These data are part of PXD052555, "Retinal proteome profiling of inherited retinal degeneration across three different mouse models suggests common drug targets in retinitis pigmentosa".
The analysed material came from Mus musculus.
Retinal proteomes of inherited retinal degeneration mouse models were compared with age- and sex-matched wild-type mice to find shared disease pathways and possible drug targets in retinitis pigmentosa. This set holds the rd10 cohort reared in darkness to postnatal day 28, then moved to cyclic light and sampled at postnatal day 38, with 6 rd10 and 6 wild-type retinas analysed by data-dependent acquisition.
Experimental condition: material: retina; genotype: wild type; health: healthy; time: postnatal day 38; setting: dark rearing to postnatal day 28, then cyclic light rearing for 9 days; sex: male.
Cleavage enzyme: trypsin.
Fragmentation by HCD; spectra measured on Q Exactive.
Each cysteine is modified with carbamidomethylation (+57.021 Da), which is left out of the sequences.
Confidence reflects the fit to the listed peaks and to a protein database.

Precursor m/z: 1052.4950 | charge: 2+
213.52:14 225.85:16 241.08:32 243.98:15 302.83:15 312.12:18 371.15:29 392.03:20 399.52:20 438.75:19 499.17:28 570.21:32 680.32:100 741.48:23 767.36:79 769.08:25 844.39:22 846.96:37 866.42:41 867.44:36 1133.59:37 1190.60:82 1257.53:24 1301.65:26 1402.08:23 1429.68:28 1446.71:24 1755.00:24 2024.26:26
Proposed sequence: QEEEAAQQGPAVVSPASDYK, 0.90
Monoisotopic mass: 2102.9756 Da; Bonds covered: 6 of 19; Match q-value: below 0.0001; From protein: Sperm-associated antigen 7 (Spag7, Q7TNE3); Protein's organism: Mus musculus
Fragment matches:
680.32	y6
1190.60	y12
767.36	y7
866.42	y8
1133.59	y11
241.08	b2-NH3
570.21	b5-NH3
371.15	internal PASD
1429.68	y14-NH3
499.17	b4-NH3
1301.65	y13-NH3
1446.71	y14